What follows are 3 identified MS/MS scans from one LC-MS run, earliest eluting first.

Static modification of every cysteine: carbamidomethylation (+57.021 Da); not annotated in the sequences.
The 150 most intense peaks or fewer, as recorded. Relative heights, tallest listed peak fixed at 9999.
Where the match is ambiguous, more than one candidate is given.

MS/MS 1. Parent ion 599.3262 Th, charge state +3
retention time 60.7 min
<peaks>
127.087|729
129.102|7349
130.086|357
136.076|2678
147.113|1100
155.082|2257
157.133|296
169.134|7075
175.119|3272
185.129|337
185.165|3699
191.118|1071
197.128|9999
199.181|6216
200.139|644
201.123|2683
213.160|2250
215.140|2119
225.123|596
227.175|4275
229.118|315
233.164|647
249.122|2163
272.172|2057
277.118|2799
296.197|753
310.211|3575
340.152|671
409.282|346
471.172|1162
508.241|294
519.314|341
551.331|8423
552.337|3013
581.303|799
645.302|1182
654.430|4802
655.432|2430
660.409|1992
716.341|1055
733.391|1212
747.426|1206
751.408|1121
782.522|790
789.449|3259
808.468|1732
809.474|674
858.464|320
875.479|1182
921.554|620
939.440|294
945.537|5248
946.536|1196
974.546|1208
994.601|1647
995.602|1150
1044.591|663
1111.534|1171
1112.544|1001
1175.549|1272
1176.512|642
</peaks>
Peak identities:
y1 +K	147.11
y4 +DVM[Oxidation]	508.24
y5 +H	645.30
y6 +A	716.34
b2 +VP	197.13
b3 +V	296.20
b4 +L	409.28
y1-H2O	129.10
y1-NH3	130.09
y5-CH4SO	581.30
y7-CH4SO	751.41
y11-CH4SO	1111.53
a2	169.13
int. PVL	310.21
y11-CH4SO+i	1112.54
Candidates:
#1 VPVLIVSSADVAHDVM[Oxidation]K (confident)
Formula: C79H134N20O25S | Monoisotopic mass: 1794.9550 Da | Error: +1.0 ppm

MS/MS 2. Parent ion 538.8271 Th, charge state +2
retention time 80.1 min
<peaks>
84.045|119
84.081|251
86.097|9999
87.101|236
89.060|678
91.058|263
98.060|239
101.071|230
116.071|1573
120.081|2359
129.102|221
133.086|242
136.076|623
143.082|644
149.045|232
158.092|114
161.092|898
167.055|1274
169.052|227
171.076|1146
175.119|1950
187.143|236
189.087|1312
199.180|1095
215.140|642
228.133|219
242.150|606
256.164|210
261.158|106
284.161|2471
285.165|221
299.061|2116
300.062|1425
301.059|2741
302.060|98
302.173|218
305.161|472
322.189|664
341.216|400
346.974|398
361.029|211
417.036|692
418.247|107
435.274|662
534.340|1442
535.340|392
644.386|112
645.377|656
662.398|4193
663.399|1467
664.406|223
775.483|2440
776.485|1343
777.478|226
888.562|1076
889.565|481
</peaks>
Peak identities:
y1 +R	175.12
y2 +F	322.19
y3 +L	435.27
y4 +V	534.34
y5 +Q	662.40
y6 +I	775.48
y7 +L	888.56
b2 +ST	189.09
b3 +L	302.17
y1-NH3	158.09
y2-NH3	305.16
y3-NH3	418.25
y5-NH3	645.38
b2-H2O	171.08
b3-H2O	284.16
a2	161.09
int. TL-CO	187.14
int. TL	215.14
int. QV	228.13
int. IQ	242.15
int. LF	261.16
int. IQV	341.22
immonium Q-NH3	84.05
immonium L/I	86.10
immonium Q	101.07
immonium F	120.08
immonium L/I+i	87.10
b3-H2O+i	285.17
y4+i	535.34
y5+i	663.40
y5+2i	664.41
y6+i	776.49
y7+i	889.57
Candidates:
#1 STLIQVLFR (confident)
Formula: C50H85N13O13 | Monoisotopic mass: 1075.6390 Da | Error: +0.6 ppm

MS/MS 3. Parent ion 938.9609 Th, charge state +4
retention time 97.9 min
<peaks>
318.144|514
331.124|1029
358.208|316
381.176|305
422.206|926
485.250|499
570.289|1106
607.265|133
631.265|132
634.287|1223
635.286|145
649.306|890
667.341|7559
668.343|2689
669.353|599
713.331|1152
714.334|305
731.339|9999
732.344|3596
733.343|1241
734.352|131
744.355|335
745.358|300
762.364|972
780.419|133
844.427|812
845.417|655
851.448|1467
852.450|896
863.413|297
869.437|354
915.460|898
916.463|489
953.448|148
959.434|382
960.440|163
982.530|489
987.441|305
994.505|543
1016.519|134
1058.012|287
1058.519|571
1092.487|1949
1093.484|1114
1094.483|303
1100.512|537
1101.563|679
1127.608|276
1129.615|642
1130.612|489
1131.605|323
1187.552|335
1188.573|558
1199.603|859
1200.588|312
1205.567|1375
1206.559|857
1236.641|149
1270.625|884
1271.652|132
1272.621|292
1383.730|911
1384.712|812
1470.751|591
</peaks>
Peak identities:
y4	422.21
y6 +PD	634.29
y7 +P	731.34
y8 +L	844.43
y9 +A	915.46
y11 +LV	1127.61
b7	762.36
b8 +T	863.41
b11 +GGD	1092.49
b12 +L	1205.57
y4-CH4SO	358.21
y6-CH4SO	570.29
y7-CH4SO	667.34
y7-H2O	713.33
y8-CH4SO	780.42
b6-H2O	631.27
b7-H2O	744.36
b12-H2O	1187.55
int. TGGD	331.12
int. PPDA	381.18
y6+i	635.29
y7-CH4SO+i	668.34
y7-H2O+i	714.33
y7+i	732.34
y7+2i	733.34
y7+3i	734.35
b7-H2O+i	745.36
y9+i	916.46
b11+i	1093.48
b11+2i	1094.48
Candidates:
#1 FVEGDTITGGDLYATVFENTLMNHLVALPPDAM[Oxidation]GK (fairly confident)
Formula: C167H258N40O54S2 | Monoisotopic mass: 3751.8114 Da | Error: +0.8 ppm | Taxon: Arabidopsis thaliana

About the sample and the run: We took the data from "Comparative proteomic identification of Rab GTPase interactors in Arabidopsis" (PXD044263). This sample is of Arabidopsis thaliana origin. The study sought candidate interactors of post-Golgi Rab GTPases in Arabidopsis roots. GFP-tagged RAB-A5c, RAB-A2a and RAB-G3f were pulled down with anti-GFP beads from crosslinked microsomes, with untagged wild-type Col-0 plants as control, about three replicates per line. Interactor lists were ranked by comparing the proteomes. Sample conditions: strain: Col-0; material: roots; treatment: naphthyl acetic acid; dose: 5 µM; time: 3 days after treatment (17 days growth); medium: 0.3x Murashige and Skoog, 1% sucrose, liquid; extract: anti-GFP co-immunoprecipitation of crosslinked microsomes. Cleavage enzyme: trypsin. The peptides were measured on Q Exactive.